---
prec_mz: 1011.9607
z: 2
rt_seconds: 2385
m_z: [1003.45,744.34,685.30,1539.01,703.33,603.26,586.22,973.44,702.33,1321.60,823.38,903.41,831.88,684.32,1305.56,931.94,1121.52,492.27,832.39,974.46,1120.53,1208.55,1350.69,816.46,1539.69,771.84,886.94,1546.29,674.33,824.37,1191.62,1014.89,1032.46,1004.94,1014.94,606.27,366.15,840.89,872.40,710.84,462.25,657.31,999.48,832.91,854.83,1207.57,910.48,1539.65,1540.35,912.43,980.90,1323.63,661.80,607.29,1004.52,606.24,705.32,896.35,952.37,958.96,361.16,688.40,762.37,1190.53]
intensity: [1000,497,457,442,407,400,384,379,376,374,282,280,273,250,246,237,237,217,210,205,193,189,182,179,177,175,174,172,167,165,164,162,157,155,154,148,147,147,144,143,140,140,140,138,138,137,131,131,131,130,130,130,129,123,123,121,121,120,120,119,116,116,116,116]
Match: C[Carbamidomethyl]SIQNVNSFTQHDSVMR 0.99
Calculated mass: 2021.9047 Da | Matched intensity: 51% | Bond coverage: 11 of 16 | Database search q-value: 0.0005 | Observed mass: 2021.907 Da | Residues the ladder does not order: S2-I3, Q4-N5, S14-R17
Interpreted peaks: y4 (492.27); y5 (607.29); y6 (744.34); y7 (872.40); y8 (973.44); y9 (1120.53); y10 (1207.57); y11 (1321.60); y12²⁺ (710.84); y14²⁺ (831.88); y16²⁺ (931.94); b3 (361.16); b5 (603.26); b6 (702.33); b8 (903.41); y10-NH3 (1190.53); y14-NH3²⁺ (823.38); b5-NH3 (586.22); b6-H2O (684.32); b6-NH3 (685.30); b9-H2O (1032.46); a6 (674.33); prec-NH3²⁺ (1003.45); y9 iso1 (1121.52)

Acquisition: The sample is from Adineta vaga. Experimental condition: material: whole animal soluble protein extract. Proteolysis was carried out with trypsin. Measurements were performed with timsTOF Pro as the instrument.